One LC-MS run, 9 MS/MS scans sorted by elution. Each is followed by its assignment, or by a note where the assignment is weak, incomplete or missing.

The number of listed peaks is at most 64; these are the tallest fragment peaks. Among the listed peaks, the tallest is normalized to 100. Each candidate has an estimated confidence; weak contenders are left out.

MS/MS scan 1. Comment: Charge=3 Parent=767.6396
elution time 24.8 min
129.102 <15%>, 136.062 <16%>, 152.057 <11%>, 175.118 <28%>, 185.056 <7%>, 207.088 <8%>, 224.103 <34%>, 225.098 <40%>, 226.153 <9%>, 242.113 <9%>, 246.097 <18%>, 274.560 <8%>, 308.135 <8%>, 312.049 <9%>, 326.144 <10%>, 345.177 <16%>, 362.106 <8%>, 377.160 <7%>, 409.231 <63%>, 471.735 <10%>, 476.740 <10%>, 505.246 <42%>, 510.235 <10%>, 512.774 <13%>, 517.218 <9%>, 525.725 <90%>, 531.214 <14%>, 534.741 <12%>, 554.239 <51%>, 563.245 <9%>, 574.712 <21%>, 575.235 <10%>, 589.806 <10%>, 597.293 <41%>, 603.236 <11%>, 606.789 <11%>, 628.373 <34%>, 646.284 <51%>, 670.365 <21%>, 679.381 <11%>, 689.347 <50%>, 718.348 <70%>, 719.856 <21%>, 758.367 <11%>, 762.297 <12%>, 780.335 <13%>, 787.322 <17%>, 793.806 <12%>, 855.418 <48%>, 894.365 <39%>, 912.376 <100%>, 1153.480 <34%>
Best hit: HSTPSNSSNPSGPPS(+79.97)PNS(+79.97)PHR
ID confidence: probable, 90%
Precursor mass error: -1.7 ppm | Bond coverage: 8 of 20 | Residues the ladder does not order: H1-S2, P4-S5, N6-N9, P10-G12, P13-S15, P16-S18, P19-H20
Explained peaks:
- 175.118: y1
- 207.088: b2-18
- 224.103: int PSG-18
- 225.098: b2
- 242.113: int PSG
- 308.135: b3-18
- 326.144: b3
- 345.177: y6-98^2
- 409.231: y3
- 510.235: b5
- 525.725: y9-98^2
- 554.239: y10-98^2
- 574.712: y9^2
- 646.284: y12-98^2
- 689.347: y6-98
- 787.322: y6
- 894.365: b9-18
- 912.376: b9
- 1153.480: b12

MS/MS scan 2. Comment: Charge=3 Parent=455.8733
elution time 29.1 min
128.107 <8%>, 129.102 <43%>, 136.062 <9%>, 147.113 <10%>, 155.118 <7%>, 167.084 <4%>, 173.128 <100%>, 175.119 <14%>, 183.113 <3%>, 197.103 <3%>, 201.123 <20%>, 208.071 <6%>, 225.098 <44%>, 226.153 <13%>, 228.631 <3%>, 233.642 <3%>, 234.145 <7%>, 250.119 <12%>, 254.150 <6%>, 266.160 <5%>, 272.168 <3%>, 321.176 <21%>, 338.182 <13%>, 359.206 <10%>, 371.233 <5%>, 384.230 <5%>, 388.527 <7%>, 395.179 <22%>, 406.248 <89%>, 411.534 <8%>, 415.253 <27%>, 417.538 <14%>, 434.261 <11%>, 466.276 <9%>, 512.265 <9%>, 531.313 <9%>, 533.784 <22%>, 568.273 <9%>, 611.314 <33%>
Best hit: SHISDQS(+79.97)PLSSK
ID confidence: probable, 95%
Lower-ranked matches: SHIS(+79.97)DQSPLSSK (outside chance, 5%)
Too few site-determining ions to place the modification firmly.
Precursor mass error: +0.5 ppm | Bond coverage: 7 of 11 | Residues the ladder does not order: S1-H2, S4-S7
Explained peaks under the best match:
- 129.102: y1-18
- 147.113: y1
- 197.103: a2
- 225.098: b2
- 234.145: y2
- 266.160: y5^2
- 321.176: y3
- 338.182: b3
- 434.261: y4
- 531.313: y5

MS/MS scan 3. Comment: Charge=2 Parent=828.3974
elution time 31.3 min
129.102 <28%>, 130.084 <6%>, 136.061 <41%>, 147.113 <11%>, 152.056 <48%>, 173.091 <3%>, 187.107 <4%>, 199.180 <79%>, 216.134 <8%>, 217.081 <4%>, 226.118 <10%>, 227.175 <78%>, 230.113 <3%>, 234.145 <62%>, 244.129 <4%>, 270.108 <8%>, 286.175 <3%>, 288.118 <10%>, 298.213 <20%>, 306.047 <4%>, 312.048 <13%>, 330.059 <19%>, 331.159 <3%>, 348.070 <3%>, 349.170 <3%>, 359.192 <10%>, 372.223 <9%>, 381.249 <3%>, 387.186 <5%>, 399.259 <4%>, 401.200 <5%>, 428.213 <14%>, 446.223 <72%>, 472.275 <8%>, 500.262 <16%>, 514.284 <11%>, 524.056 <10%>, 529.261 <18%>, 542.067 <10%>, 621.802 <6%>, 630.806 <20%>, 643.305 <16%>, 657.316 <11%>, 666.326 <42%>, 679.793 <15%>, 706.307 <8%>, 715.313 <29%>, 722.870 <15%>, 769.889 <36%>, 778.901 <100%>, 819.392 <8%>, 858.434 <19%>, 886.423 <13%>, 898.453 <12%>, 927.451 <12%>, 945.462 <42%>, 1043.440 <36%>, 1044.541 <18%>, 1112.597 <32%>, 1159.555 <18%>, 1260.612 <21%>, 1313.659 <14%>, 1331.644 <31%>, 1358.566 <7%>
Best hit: ILATDVSSKNT(+79.97)PDSK
ID confidence: secure, 99%
Precursor mass error: -0.8 ppm | Bond coverage: 9 of 14 | Residues the ladder does not order: S7-T11
Explained peaks:
- 129.102: y1-18
- 130.084: y1-17
- 147.113: y1
- 173.091: int AT
- 187.107: int VS
- 199.180: a2
- 216.134: y2-18
- 217.081: int TD
- 227.175: b2
- 234.145: y2
- 270.108: int ATD-18
- 286.175: int LAT
- 288.118: int ATD
- 298.213: b3
- 331.159: y3-18
- 349.170: y3
- 381.249: b4-18
- 387.186: int ATDV
- 399.259: b4
- 401.200: int LATD
- 428.213: y4-18
- 446.223: y4
- 514.284: b5
- 529.261: y5-98
- 630.806: y12-98^2
- 643.305: y6-98
- 666.326: y13-98^2
- 679.793: y12^2
- 706.307: y13-18^2
- 715.313: y13^2
- 722.870: y14-98^2
- 819.392: precursor-18^2
- 858.434: y8-98
- 945.462: y9-98
- 1043.440: y9
- 1112.597: b11-98
- 1159.555: y11-98
- 1260.612: y12-98
- 1331.644: y13-98

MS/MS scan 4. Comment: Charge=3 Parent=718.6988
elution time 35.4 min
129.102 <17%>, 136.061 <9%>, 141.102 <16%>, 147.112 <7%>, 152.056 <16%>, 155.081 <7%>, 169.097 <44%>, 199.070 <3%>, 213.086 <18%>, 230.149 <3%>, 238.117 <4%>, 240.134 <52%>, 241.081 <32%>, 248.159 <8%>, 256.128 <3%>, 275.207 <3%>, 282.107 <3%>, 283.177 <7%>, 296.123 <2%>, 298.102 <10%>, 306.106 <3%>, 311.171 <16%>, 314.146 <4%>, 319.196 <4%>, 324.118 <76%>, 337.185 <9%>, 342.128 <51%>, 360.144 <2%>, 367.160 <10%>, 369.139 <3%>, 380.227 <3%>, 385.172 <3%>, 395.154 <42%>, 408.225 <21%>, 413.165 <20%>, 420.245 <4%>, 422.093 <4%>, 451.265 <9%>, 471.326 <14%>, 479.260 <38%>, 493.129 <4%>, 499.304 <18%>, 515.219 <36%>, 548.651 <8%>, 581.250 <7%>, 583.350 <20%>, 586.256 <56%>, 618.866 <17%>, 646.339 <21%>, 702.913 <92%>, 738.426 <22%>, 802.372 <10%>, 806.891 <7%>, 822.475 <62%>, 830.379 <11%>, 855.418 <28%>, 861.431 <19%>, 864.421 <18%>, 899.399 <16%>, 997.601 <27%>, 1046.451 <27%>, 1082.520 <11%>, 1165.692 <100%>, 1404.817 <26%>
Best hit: (+42.01)-S(+79.97)ETAPAAPAAPAPAEKTPVKK
ID confidence: probable, 95%
Lower-ranked matches: (+42.01)-SET(+79.97)APAAPAAPAPAEKTPVKK (outside chance, 5%)
Too few site-determining ions to place the modification firmly.
Precursor mass error: -1.1 ppm | Bond coverage: 9 of 20 | Residues the ladder does not order: S1-A4, P5-A6, P8-A9, P11-A12, P13-T17, P18-V19
Explained peaks under the best match:
- 129.102: y1-18
- 141.102: int AP-28
- 147.112: y1
- 169.097: int AP
- 230.149: int KT
- 240.134: int APA
- 241.081: b2-98
- 275.207: y2
- 311.171: int APAA
- 337.185: int PAAP
- 342.128: b3-98
- 408.225: int PAAPA
- 413.165: b4-98
- 422.093: b3-18
- 471.326: y4
- 479.260: int PAAPAA
- 493.129: b4-18
- 499.304: y9^2
- 581.250: b6-98
- 583.350: y11^2
- 618.866: y12^2
- 702.913: y14^2
- 738.426: y15^2
- 822.475: y17^2
- 997.601: y9
- 1165.692: y11
- 1404.817: y14

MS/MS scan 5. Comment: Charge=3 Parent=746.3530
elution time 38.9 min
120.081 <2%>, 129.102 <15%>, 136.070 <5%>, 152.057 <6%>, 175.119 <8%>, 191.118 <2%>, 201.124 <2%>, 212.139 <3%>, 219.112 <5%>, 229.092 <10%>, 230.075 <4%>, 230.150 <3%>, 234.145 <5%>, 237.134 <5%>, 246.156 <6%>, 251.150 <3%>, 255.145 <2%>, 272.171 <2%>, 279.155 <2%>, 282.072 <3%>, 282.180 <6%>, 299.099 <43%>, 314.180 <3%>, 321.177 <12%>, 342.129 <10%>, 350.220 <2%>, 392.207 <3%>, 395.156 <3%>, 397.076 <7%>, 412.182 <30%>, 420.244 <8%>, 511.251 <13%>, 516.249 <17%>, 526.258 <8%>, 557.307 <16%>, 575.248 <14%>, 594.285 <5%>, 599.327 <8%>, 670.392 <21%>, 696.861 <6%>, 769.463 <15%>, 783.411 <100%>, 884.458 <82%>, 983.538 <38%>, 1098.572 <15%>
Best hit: KTS(+79.97)LDGSQNQDDVVLHVSSK
ID confidence: uncertain, 50%
Lower-ranked matches: KTSLDGS(+79.97)QNQDDVVLHVSSK (outside chance, 35%)
Too few site-determining ions to place the modification firmly.
Explained peaks under the best match:
- 129.102: y1-18
- 212.139: b2-18
- 230.150: b2
- 234.145: y2
- 279.155: y5^2
- 321.177: y3
- 350.220: int VLH
- 420.244: y4
- 557.307: y5
- 670.392: y6
- 769.463: y7
- 983.538: y9
- 1098.572: y10

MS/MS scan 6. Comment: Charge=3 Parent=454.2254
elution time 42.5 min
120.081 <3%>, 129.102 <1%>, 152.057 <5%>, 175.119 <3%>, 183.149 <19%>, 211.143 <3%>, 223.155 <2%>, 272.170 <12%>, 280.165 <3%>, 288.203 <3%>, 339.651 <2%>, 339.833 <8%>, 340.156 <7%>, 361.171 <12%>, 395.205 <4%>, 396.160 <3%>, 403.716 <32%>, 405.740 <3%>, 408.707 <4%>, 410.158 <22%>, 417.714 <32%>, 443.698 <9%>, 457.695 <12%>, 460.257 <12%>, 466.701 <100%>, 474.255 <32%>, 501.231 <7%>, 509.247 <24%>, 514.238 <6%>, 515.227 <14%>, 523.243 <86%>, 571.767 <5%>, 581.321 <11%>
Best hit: KRS(+79.97)DDHLIPIS
ID confidence: probable, 90%
Precursor mass error: -0.3 ppm | Bond coverage: 4 of 10 | Residues the ladder does not order: K1-H6, I10-S11
Explained peaks:
- 183.149: int IP-28
- 211.143: int IP
- 361.171: b6-98^2
- 410.158: b6^2
- 417.714: b7-98^2
- 457.695: b7-18^2
- 466.701: b7^2
- 474.255: b8-98^2
- 514.238: b8-18^2
- 523.243: b8^2
- 571.767: b9^2

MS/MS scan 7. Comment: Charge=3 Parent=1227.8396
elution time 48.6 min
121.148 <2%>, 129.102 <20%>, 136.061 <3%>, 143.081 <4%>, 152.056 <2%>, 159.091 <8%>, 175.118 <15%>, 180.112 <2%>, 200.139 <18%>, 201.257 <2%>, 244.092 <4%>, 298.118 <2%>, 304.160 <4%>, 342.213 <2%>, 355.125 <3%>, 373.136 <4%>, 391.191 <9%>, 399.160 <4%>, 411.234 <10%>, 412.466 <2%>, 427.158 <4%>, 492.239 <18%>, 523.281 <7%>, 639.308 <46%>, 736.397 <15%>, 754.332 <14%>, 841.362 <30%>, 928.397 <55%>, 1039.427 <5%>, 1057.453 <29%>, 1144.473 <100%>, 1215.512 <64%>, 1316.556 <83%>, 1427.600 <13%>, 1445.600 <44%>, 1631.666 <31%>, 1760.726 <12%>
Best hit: AAAKS(+79.97)PDLSNQNSDQANEEWETASESSDFTSER
ID confidence: probable, 95%
Precursor mass error: -1.5 ppm | Bond coverage: 17 of 32 | Residues the ladder does not order: A3-K4, S5-E18
Explained peaks:
- 143.081: b2
- 159.091: imm. W
- 175.118: y1
- 200.139: int AK
- 244.092: int DQ
- 304.160: y2
- 342.213: b4
- 355.125: int NEE-18
- 373.136: int NEE
- 391.191: y3
- 411.234: b5-98
- 492.239: y4
- 639.308: y5
- 736.397: b8-98
- 754.332: y6
- 841.362: y7
- 928.397: y8
- 1039.427: y9-18
- 1057.453: y9
- 1144.473: y10
- 1215.512: y11
- 1316.556: y12
- 1427.600: y13-18
- 1445.600: y13
- 1631.666: y14
- 1760.726: y15

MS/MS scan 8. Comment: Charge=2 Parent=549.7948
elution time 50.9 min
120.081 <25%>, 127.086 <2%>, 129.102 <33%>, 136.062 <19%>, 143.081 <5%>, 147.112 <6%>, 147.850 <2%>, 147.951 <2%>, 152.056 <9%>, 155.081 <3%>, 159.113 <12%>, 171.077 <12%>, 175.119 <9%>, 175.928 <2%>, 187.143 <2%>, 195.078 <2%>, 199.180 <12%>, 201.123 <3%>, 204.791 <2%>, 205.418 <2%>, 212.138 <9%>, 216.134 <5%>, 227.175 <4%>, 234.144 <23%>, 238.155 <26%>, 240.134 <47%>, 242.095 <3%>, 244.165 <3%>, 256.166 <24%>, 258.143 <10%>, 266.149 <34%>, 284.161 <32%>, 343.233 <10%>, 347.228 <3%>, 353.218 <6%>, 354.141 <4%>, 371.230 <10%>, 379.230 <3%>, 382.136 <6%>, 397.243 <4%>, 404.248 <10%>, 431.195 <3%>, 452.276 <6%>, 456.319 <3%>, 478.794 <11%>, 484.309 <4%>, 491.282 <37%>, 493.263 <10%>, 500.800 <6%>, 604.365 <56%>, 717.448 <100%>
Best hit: S(+79.97)TIIISGISK
ID confidence: uncertain, 50%
Lower-ranked matches: ST(+79.97)IIISGISK (uncertain, 45%)
Too few site-determining ions to place the modification firmly.
Explained peaks under the best match:
- 129.102: y1-18
- 147.112: y1
- 171.077: b2-98
- 199.180: int II-28
- 201.123: int IS
- 216.134: y2-18
- 227.175: int II
- 234.144: y2
- 240.134: int ISG-18
- 258.143: int ISG
- 284.161: b3-98
- 347.228: y3
- 354.141: a3
- 371.230: int IISG
- 382.136: b3
- 397.243: b4-98
- 404.248: y4
- 491.282: y5
- 500.800: precursor-98^2
- 604.365: y6
- 717.448: y7

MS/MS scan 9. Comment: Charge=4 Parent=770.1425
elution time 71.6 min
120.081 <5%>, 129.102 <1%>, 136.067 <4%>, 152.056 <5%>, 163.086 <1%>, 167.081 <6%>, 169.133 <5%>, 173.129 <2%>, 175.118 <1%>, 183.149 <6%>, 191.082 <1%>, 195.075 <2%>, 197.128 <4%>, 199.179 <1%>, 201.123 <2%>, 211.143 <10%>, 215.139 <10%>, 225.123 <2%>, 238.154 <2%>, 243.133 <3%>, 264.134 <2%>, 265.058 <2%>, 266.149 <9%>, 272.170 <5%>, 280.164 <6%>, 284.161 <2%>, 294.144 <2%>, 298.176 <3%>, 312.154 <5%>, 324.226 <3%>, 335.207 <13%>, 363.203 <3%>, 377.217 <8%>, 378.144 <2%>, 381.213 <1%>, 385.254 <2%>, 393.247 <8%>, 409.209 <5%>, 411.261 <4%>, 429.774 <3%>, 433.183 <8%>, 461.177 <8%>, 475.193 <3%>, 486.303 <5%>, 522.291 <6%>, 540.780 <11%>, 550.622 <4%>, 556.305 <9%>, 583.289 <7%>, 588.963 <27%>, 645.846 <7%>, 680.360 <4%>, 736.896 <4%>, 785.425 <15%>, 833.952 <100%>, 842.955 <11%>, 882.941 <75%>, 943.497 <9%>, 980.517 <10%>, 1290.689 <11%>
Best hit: ELS(+79.97)PLISLPSPVPPLS(+79.97)PIHSNQQTLPR
ID confidence: favoured, 70%
Lower-ranked matches: ELSPLISLPS(+79.97)PVPPLS(+79.97)PIHSNQQTLPR (outside chance, 20%); ELSPLIS(+79.97)LPSPVPPLS(+79.97)PIHSNQQTLPR (outside chance, 10%)
Too few site-determining ions to place the modification firmly.
Explained peaks under the best match:
- 169.133: int PV-28
- 173.129: int IS-28
- 175.118: y1
- 183.149: int PL-28
- 197.128: int PV
- 201.123: int IS
- 211.143: int PL
- 215.139: a2
- 225.123: b2-18
- 243.133: b2
- 265.058: int S(+79.97)P
- 266.149: int SPV-18
- 272.170: y2
- 280.164: int SLP-18
- 284.161: int SPV
- 298.176: int SLP
- 312.154: b3-98
- 324.226: int PLI
- 363.203: y6-17^2
- 378.144: int LS(+79.97)P
- 381.213: int PSPV
- 385.254: y3
- 409.209: b4-98
- 411.261: int PLIS
- 475.193: int PPLS(+79.97)
- 486.303: y4
- 522.291: b5-98
- 540.780: y9^2
- 588.963: y15^3
- 645.846: y11^2
- 680.360: y12-98^2
- 736.896: y13-98^2
- 785.425: y14-98^2
- 833.952: y15-98^2
- 882.941: y15^2
- 943.497: y8
- 1290.689: y11

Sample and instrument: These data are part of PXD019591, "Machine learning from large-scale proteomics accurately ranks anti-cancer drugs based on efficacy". Taxon: Homo sapiens. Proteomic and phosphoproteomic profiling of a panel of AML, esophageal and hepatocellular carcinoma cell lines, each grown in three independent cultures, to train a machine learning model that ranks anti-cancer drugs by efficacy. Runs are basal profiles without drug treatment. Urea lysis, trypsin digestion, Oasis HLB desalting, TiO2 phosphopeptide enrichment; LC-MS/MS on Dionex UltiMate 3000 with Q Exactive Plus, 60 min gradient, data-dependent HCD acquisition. Sample details: material: cancer cell line. The peptides come from proteins digested with trypsin. For these measurements the instrument was Q Exactive Plus.